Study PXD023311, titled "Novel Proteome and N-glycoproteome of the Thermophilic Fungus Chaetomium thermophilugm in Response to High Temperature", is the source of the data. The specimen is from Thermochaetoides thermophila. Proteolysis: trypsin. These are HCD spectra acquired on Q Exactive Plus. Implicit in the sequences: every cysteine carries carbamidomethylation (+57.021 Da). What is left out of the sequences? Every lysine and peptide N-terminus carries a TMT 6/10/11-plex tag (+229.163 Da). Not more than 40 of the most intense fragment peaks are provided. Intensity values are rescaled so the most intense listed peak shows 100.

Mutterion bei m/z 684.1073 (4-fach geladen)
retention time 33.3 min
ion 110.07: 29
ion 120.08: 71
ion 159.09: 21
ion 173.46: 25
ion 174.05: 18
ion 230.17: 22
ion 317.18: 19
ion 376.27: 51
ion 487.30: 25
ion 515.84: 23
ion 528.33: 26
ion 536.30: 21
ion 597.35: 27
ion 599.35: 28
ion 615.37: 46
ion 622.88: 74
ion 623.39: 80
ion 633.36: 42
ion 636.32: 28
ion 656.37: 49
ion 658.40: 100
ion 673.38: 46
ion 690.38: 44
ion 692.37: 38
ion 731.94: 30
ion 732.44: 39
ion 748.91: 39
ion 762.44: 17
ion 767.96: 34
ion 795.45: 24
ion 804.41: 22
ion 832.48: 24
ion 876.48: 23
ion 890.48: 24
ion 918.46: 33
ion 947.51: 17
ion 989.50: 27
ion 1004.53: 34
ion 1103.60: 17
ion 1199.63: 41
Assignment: AVQSFGGAGVSQDTPLANMWAQIR
ID confidence: strong
Close rivals: none in contention
Mods: only the fixed ones
Calculated monoisotopic mass: 2732.3907 Da
Error: +3.4 ppm
Backbone bonds with an ion: 13 of 23
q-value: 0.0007
Protein match: Dehydrogenase-like protein (CTHT_0028640, G0S7S4)
Protein's organism: Chaetomium thermophilum
Fragment assignments: 120.08 -> Imm-F | 159.09 -> Imm-W | 230.17 -> intact tag | 487.30 -> y4 | 528.33 -> b3 | 597.35 -> b4-H2O | 615.37 -> b4 | 673.38 -> y5 | 762.44 -> b5 | 804.41 -> y6 | 876.48 -> b7 | 918.46 -> y7 | 947.51 -> b8 | 989.50 -> y8 | 1004.53 -> b9 | 1103.60 -> b10 | 1199.63 -> y10